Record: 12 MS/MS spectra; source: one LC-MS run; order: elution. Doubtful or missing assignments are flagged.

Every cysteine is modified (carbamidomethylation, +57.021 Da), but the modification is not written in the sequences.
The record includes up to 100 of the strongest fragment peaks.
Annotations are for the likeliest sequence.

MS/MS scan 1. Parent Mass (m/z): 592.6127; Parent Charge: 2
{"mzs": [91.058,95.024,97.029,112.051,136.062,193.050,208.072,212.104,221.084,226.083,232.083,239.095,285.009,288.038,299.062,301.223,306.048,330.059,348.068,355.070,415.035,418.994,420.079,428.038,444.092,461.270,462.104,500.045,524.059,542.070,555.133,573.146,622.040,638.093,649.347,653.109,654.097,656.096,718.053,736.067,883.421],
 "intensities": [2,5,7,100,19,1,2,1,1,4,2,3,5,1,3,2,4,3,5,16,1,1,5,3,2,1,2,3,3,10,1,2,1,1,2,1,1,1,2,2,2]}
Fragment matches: none
Candidates, best first: none found
Measured neutral mass: 1183.211 Da

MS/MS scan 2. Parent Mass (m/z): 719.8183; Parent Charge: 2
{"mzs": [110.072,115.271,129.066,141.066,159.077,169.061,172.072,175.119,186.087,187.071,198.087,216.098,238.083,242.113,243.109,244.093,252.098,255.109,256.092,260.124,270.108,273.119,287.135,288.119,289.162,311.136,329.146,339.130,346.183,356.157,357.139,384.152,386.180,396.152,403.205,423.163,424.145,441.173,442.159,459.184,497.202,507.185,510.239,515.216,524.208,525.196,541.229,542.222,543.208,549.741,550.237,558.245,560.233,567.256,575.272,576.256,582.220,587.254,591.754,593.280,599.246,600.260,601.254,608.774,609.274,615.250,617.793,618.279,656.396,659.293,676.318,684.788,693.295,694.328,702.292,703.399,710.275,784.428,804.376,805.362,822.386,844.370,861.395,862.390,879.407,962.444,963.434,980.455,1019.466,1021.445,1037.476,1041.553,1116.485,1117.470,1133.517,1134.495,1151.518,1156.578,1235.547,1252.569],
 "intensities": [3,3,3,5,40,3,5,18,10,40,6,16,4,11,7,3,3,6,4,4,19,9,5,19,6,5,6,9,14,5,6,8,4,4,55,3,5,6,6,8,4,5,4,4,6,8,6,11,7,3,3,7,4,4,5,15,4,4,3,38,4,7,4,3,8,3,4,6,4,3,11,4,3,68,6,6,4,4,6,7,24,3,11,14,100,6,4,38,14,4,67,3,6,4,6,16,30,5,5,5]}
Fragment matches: none
Candidates, best first: unassigned
Measured neutral mass: 1437.622 Da

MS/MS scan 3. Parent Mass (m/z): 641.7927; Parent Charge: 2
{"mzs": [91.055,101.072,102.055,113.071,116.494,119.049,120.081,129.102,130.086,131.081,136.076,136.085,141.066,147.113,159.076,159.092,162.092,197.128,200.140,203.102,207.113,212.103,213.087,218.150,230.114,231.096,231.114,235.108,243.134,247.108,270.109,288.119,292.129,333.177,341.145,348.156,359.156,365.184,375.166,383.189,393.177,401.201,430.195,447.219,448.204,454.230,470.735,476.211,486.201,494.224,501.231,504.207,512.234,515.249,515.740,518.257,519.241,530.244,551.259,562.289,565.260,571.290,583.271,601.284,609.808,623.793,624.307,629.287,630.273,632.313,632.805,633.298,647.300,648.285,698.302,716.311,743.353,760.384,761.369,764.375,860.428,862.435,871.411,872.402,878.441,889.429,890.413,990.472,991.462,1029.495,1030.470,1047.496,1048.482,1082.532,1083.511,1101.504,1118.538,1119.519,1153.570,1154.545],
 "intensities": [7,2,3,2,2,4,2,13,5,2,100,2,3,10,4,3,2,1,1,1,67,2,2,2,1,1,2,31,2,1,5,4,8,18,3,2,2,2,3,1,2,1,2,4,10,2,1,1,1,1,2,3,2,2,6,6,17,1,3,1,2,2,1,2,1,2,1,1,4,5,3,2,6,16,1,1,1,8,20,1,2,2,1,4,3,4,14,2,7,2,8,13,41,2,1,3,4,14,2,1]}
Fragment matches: none
Candidates, best first: unidentified
Measured neutral mass: 1281.571 Da
Some peaks fit a peptide that may have been co-isolated: YAGTELEANGEK [z=2] - y1 147.113, b2 235.108, b3 292.129, y3 333.177, b4 393.177, y4 447.219, y5 518.257, y6 647.300, y7 760.384, y8 889.429, y9 990.472, y10 1047.496, y11 1118.538

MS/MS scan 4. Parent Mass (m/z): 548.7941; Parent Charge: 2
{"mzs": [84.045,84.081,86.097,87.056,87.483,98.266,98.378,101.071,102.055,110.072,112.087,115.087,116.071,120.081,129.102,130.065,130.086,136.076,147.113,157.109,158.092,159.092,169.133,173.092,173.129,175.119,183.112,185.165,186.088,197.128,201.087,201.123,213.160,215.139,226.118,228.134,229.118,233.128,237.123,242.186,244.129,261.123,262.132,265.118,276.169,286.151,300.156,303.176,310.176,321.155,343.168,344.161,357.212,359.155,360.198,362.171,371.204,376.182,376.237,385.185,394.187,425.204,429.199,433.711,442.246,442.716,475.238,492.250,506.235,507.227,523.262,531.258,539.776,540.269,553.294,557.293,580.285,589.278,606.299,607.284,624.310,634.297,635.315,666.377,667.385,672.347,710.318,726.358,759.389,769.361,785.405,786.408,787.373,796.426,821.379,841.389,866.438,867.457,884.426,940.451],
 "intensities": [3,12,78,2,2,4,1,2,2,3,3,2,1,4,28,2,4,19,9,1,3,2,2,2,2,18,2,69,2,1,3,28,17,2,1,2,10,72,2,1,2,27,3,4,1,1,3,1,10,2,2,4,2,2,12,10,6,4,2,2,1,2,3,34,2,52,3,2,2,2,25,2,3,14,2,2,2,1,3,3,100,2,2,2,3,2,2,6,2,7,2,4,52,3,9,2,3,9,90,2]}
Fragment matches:
m/z 175.119: y1
m/z 303.176: y2
m/z 360.198: y3
m/z 523.262: y4
m/z 262.132: y4++
m/z 624.310: y5
m/z 787.373: y6
m/z 394.187: y6++
m/z 884.426: y7
m/z 442.716: y7++
m/z 492.250: y8++
m/z 213.160: b2
m/z 157.109: y1-H2O
m/z 158.092: y1-NH3
m/z 286.151: y2-NH3
m/z 343.168: y3-NH3
m/z 506.235: y4-NH3
m/z 606.299: y5-H2O
m/z 607.284: y5-NH3
m/z 769.361: y6-H2O
m/z 385.185: y6-H2O++
m/z 433.711: y7-H2O++
m/z 185.165: a2
m/z 169.133: internal-VP-CO
m/z 186.088: internal-GQ
m/z 197.128: internal-VP
m/z 233.128: internal-PY-CO
m/z 237.123: internal-YT-CO
m/z 261.123: internal-PY
m/z 265.118: internal-YT
m/z 344.161: internal-PYT-H2O
m/z 362.171: internal-PYT
m/z 710.318: internal-PYTYGQ
m/z 84.045: imm(Q-NH3)
m/z 86.097: imm(L/I)
m/z 101.071: imm(Q)
m/z 112.087: imm(R-NH3)
m/z 136.076: imm(Y)
Candidates, best first:
* IVPYTYGQR: 99%
Modifications: none
Error: +2.1 ppm
Intensity explained: 74%
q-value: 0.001
Taxon: Segatella baroniae
Measured neutral mass: 1095.574 Da
Probably co-isolated: DLAEIKDYK [z=2] - y1 147.113, b2 229.118, b3 300.156, y2 310.176, y3 425.204, b4 429.199, y4 553.294, y5 666.377, b7 785.405

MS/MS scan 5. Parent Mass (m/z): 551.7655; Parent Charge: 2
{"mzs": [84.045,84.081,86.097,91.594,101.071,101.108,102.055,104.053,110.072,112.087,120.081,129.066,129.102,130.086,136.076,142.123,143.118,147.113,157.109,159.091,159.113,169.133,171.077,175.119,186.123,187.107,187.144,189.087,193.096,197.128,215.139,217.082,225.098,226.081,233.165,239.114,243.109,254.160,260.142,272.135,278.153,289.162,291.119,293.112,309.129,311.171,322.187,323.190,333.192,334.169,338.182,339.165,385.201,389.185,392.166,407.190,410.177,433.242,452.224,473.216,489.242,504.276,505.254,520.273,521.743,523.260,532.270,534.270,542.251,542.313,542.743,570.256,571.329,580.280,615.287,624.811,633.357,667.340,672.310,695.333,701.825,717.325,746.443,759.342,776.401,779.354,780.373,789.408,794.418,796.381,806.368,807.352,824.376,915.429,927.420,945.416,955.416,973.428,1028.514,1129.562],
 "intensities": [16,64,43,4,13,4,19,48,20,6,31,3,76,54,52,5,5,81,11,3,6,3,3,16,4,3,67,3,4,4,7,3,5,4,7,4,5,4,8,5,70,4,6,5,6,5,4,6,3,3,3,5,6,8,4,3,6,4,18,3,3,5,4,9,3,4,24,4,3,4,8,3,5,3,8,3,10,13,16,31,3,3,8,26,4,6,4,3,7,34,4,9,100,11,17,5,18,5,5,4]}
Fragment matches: none
Candidates, best first: unknown
Measured neutral mass: 1101.516 Da

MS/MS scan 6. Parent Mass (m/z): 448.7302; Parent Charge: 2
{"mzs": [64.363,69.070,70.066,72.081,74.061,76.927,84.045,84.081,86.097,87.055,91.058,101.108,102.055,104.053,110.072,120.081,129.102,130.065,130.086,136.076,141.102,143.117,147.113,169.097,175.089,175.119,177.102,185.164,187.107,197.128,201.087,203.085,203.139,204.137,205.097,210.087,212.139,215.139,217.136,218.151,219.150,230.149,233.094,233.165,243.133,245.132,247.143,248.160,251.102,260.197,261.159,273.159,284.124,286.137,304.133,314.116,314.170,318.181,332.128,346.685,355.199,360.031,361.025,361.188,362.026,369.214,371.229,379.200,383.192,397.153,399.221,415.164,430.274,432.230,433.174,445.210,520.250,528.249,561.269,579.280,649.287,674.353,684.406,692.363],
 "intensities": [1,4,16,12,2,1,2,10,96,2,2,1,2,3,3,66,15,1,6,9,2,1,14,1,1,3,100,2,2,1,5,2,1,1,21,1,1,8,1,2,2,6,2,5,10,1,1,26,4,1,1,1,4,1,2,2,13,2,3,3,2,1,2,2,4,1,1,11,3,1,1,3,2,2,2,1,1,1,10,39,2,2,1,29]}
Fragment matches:
m/z 147.113: y1
m/z 248.160: y2
m/z 379.200: y3
m/z 579.280: y5
m/z 692.363: y6
m/z 346.685: y6++
m/z 205.097: b2
m/z 318.181: b3
m/z 129.102: y1-H2O
m/z 130.086: y1-NH3
m/z 230.149: y2-H2O
m/z 361.188: y3-H2O
m/z 432.230: y4-H2O
m/z 561.269: y5-H2O
m/z 674.353: y6-H2O
m/z 177.102: a2
m/z 175.089: internal-AM-CO
m/z 201.087: internal-EA
m/z 203.085: internal-AM
m/z 215.139: internal-IE-CO
m/z 233.094: internal-MT
m/z 233.165: internal-FI-CO
m/z 243.133: internal-IE
m/z 261.159: internal-FI
m/z 304.133: internal-AMT
m/z 314.116: internal-EAM-H2O
m/z 314.170: internal-IEA
m/z 332.128: internal-EAM
m/z 433.174: internal-EAMT
m/z 445.210: internal-IEAM
m/z 74.061: imm(T)
m/z 84.045: imm(E-H2O)
m/z 84.081: imm(K-NH3)
m/z 86.097: imm(L/I)
m/z 101.108: imm(K)
m/z 102.055: imm(E)
m/z 104.053: imm(M)
m/z 120.081: imm(F)
Candidates, best first:
* GFIEAMTK: 70%
* none of these: 30%
Measured neutral mass: 895.446 Da

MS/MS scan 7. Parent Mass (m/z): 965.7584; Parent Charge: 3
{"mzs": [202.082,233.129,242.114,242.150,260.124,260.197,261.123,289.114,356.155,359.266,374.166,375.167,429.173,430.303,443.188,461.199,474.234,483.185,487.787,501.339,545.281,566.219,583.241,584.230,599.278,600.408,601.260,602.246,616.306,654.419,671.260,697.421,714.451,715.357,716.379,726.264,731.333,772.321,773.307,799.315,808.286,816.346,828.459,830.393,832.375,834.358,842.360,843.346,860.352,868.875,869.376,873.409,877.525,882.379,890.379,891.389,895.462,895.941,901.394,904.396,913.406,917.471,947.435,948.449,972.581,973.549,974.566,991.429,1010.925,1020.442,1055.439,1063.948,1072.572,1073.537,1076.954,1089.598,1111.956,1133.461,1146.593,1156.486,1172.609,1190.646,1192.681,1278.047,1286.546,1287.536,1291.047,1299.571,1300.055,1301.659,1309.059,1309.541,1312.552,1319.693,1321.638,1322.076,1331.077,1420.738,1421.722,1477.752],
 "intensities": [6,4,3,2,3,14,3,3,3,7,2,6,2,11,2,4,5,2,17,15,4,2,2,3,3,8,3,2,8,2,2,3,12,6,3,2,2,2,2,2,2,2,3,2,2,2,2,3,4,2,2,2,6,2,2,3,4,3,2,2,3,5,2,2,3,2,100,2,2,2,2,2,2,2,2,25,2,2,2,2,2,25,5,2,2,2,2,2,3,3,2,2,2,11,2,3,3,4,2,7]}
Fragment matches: none
Candidates, best first: no peptide assigned
Measured neutral mass: 2894.253 Da

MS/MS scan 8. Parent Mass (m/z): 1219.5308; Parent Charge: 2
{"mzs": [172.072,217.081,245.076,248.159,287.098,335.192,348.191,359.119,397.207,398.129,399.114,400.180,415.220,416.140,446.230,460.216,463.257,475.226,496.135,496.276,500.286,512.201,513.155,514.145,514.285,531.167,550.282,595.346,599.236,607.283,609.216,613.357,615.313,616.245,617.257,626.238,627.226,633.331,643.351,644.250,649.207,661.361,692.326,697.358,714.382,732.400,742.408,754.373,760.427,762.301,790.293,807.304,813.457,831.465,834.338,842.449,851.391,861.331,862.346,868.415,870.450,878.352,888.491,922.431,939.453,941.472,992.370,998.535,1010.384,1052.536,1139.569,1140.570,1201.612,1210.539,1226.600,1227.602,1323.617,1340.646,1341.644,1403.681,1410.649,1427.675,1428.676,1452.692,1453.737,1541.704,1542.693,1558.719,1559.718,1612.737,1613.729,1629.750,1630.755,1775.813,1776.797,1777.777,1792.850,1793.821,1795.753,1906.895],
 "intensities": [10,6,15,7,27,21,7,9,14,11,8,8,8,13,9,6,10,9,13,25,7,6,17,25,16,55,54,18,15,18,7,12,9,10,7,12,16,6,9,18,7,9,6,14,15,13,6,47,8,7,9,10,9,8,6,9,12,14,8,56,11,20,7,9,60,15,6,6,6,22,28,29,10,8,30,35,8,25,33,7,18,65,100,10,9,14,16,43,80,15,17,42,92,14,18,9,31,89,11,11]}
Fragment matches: none
Candidates, best first: no reliable match
Measured neutral mass: 2437.047 Da

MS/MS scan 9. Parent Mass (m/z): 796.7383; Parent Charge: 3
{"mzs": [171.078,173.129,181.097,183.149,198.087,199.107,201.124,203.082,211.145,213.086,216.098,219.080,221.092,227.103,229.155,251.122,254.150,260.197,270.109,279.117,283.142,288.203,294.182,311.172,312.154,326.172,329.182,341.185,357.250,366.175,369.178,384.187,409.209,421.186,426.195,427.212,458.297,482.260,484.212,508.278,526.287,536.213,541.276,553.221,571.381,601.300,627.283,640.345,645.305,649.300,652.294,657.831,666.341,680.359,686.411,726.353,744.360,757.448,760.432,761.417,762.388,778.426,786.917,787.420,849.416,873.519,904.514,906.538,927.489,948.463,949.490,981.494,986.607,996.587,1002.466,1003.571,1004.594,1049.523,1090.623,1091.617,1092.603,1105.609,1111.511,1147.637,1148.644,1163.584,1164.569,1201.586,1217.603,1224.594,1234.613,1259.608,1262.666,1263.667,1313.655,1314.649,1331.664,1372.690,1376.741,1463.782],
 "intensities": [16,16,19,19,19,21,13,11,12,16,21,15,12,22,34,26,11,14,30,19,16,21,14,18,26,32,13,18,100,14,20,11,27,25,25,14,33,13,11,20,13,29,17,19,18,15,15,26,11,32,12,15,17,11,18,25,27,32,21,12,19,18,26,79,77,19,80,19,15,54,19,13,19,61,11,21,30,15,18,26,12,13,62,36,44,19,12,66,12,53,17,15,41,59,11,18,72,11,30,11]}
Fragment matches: none
Candidates, best first: unassigned
Measured neutral mass: 2387.193 Da
Some peaks fit a peptide that may have been co-isolated: AM(+15.99)PEVTVPTIPANTVSILDCGGK [z=3] - b2 219.080, y4 421.186, y5 536.213, y6 649.300, b7 744.360, y8 849.416, y10 1049.523, y12 1234.613, y13 1331.664

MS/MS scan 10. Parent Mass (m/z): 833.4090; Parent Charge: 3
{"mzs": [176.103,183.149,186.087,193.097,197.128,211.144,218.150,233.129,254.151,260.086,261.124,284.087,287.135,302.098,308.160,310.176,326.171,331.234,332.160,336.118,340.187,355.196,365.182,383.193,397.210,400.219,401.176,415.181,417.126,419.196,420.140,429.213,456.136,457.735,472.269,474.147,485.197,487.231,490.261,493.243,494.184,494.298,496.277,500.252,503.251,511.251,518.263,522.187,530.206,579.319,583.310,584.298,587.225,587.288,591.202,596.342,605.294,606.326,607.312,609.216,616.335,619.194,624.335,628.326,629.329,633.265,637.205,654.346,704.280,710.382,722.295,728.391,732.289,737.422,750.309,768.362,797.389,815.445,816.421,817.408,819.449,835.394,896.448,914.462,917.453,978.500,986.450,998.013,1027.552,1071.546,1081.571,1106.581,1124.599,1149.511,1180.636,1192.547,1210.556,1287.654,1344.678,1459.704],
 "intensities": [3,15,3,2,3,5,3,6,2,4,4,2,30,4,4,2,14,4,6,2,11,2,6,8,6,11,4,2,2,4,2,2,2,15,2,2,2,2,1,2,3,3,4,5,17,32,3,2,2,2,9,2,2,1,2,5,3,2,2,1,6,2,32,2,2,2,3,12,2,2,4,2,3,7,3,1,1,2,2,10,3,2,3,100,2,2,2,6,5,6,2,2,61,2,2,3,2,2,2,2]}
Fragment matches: none
Candidates, best first: unknown
Measured neutral mass: 2497.205 Da

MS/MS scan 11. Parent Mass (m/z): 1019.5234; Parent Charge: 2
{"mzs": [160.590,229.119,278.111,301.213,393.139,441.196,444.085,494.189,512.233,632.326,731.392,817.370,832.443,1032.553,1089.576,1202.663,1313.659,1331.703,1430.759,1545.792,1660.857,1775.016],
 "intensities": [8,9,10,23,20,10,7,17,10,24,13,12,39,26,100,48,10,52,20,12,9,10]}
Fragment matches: none
Candidates, best first: unidentified
Measured neutral mass: 2037.032 Da
Some peaks fit a peptide that may have been co-isolated: LTYNDVEIGSITVNEELK [z=2] - y5 632.326, y6 731.392, y7 832.443, y9 1032.553, y10 1089.576, y11 1202.663, y12 1331.703, y14 1545.792

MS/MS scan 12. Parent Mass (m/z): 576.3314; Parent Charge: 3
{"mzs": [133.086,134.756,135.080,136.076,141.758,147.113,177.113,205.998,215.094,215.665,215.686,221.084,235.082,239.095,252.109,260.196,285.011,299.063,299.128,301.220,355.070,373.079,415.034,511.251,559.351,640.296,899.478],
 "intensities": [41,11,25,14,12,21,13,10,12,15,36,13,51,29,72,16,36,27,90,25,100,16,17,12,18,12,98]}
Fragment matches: none
Candidates, best first: unknown
Measured neutral mass: 1725.972 Da

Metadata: Source organism: Segatella baroniae B14. Protein extraction, SDS-PAGE, in-gel tryptic digest, STAGE tips; nano-LC (C18, 110 min gradient) on Q Exactive HF-X, label-free quantification with MaxQuant. Sample conditions: strain: B14; material: cells; medium: M2-B. Peptides were generated by digestion with trypsin. Fragmentation type: HCD.